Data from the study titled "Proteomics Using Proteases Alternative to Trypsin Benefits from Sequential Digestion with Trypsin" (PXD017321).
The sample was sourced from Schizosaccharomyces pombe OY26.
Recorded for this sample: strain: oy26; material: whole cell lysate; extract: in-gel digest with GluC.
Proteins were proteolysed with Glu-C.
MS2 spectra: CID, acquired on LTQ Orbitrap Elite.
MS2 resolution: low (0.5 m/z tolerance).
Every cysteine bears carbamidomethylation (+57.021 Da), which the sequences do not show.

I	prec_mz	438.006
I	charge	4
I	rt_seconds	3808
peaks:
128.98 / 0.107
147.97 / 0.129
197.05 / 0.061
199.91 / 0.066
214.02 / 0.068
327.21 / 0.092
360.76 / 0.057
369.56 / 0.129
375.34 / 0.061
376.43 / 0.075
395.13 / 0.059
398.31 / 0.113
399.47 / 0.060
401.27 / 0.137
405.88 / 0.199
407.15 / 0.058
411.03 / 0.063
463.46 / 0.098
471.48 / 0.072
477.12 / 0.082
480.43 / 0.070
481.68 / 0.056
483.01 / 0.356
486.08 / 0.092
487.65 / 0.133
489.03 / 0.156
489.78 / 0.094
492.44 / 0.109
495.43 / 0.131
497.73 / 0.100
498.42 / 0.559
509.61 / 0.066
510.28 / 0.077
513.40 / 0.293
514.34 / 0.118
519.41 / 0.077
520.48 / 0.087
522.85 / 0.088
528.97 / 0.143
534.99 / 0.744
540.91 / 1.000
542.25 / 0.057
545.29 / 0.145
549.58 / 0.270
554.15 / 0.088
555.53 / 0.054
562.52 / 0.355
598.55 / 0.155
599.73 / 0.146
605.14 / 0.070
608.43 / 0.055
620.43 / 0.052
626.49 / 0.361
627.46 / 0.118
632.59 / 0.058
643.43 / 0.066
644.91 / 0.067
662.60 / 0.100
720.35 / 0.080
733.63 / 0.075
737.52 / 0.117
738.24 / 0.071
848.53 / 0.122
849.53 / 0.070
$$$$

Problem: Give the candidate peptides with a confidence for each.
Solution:
- GRLVSLKDTIRSFKE [99%]

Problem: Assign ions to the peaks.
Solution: 147.97: y1; 510.28: y4; 498.42: y8++; 562.52: y9++; 662.60: y11++; 327.21: b3; 513.40: b5; 626.49: b6; 486.08: b9++; 620.43: b11++; 737.52: b13++; 534.99: b14+++; 495.43: b5-H2O; 608.43: b6-H2O; 398.31: a4; 514.34: b5 13C; 627.46: b6 13C

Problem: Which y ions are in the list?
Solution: y1, y4, y8, y9 and y11.